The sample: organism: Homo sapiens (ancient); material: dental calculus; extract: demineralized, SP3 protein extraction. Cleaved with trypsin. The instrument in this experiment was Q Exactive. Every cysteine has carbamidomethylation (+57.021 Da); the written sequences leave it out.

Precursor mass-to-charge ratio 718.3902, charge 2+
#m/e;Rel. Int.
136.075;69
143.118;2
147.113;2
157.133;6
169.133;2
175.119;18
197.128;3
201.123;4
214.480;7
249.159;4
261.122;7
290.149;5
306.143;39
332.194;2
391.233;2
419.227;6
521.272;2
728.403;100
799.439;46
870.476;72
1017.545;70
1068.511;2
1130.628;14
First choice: AAYLFAAPASQAVR
Confidence: 0.90
Chemical formula: C66H102N18O18 | Monoisotopic mass: 1434.7619 Da | Matched intensity: 92% | Order taken from the database: A1-Y3, P8-V13
Interpreted peaks: 136.08 [Y immonium]; 175.12 [y(1)]; 290.15 [int. FAA]; 306.14 [b(3)]; 332.19 [int. LFA]; 391.23 [a(4)]; 419.23 [b(4)]; 728.40 [y(7)]; 799.44 [y(8)]; 870.48 [y(9)]; 1017.55 [y(10)]; 1130.63 [y(11)]